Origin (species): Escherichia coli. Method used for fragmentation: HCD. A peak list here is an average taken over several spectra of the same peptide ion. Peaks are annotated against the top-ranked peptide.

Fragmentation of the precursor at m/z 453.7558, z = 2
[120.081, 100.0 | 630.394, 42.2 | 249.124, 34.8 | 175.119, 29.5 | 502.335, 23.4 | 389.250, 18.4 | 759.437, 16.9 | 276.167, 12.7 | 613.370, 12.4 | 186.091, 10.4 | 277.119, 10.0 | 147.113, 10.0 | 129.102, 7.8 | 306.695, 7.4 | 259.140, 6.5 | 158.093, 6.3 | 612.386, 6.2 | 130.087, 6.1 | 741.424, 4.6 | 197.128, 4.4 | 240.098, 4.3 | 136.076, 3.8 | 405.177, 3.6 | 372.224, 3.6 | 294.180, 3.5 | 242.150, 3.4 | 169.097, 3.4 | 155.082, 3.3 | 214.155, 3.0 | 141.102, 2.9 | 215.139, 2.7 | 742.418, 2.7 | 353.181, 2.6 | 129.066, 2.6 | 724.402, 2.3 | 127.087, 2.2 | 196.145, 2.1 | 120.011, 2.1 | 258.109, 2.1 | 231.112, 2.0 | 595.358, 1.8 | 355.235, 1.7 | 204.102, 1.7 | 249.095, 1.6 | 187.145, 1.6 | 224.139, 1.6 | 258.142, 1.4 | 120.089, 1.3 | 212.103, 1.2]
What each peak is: 120.081 [imm F], 158.093 [y1-NH3], 175.119 [y1], 187.145 [internal-LT-CO], 197.128 [internal-LT-H2O], 214.155 [internal-QL-CO], 215.139 [internal-LT], 240.098 [internal-EQ-H2O], 242.150 [internal-QL], 249.124 [a2], 258.109 [internal-EQ], 259.140 [y2-NH3], 276.167 [y2], 277.119 [b2], 306.695 [y5-H2O^2], 355.235 [internal-QLL], 372.224 [y3-NH3], 389.250 [y3], 405.177 [b3], 502.335 [y4], 612.386 [y5-H2O], 613.370 [y5-NH3], 630.394 [y5], 741.424 [y6-H2O], 742.418 [y6-H2O iso1], 759.437 [y6]
Top candidate: FEQLLTR
Match probability: 99%
Elemental formula: C41H67N11O12 | Matched intensity: 82% | Bond coverage: 6 of 6 | Stretches of unproven order: none